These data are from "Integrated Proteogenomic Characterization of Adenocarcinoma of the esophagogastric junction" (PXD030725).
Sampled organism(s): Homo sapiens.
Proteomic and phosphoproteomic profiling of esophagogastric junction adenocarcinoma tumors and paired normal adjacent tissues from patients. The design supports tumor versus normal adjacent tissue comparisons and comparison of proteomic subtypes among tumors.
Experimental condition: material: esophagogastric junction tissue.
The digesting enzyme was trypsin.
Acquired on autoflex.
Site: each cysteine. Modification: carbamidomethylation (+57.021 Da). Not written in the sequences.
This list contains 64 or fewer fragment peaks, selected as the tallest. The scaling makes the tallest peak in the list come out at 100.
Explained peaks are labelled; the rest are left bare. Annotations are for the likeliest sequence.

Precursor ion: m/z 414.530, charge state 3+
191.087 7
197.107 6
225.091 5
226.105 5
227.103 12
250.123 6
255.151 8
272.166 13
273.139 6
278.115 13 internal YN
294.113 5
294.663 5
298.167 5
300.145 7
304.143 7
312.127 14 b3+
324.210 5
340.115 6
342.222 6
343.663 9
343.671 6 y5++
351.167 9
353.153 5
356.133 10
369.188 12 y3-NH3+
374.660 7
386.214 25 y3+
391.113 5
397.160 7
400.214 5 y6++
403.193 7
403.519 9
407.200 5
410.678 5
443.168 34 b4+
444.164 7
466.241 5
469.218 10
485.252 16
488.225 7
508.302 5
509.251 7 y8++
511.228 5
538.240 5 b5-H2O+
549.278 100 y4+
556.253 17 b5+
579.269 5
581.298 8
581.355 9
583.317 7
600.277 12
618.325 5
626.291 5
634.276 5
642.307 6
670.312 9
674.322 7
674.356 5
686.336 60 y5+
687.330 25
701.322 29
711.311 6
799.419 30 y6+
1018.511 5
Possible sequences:
* SHSMIHYNPR (confidence 99%)
PTMs: none
Monoisotopic mass: 1240.5771 Da
Intensity explained: 45%
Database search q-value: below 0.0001
Species: Homo sapiens
Observed mass: 1240.568 Da